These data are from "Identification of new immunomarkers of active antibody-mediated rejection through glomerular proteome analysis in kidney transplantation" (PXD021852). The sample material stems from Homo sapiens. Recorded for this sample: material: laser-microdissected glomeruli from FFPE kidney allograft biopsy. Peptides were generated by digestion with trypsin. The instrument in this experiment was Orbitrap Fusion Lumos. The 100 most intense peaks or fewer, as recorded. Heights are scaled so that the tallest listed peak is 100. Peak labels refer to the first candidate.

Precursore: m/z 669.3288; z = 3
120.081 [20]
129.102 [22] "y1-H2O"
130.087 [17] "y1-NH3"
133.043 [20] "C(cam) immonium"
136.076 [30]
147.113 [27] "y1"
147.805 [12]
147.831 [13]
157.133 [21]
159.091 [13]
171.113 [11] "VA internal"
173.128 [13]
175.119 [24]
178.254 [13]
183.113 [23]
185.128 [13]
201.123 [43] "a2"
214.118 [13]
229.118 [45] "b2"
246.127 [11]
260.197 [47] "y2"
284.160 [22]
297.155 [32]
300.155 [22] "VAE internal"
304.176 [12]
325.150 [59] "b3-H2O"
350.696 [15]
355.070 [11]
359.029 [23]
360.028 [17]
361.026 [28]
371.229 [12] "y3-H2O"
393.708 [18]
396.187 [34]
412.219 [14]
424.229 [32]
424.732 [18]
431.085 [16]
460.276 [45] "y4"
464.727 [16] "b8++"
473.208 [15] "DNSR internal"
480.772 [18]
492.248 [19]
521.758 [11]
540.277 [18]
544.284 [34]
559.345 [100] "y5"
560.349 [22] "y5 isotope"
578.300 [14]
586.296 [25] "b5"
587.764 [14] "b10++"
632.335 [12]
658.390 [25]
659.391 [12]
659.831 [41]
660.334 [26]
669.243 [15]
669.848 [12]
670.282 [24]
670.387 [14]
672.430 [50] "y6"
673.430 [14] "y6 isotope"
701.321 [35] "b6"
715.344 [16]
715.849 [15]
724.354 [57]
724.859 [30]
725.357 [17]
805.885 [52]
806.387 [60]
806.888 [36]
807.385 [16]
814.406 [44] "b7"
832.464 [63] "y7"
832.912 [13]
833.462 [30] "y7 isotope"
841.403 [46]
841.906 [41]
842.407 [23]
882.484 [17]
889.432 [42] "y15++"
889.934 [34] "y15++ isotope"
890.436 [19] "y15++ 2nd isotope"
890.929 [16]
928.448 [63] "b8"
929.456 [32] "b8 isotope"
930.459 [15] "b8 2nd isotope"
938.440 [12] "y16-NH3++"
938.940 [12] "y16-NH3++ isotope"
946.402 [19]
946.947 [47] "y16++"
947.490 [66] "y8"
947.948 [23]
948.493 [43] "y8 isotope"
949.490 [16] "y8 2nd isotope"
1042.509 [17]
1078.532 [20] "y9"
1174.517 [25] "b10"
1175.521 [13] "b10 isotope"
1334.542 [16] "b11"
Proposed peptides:
1) LDNSRDLNMDC[Carbamidomethyl]IVAEIK, probability 0.99
Modifications: carbamidomethylation on C11; Molecular formula: C82H140N24O30S2; Calculated mass: 2004.9609 Da; Precursor error: +1.8 ppm; Share of listed intensity explained: 49%; Bond coverage: 13 of 16; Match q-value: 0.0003; From protein: Keratin, type II cuticular Hb3 (KRT83, P78385); Position in protein: 268-284; Species: Homo sapiens; Stretches of unproven order: N3-R5, A14-E15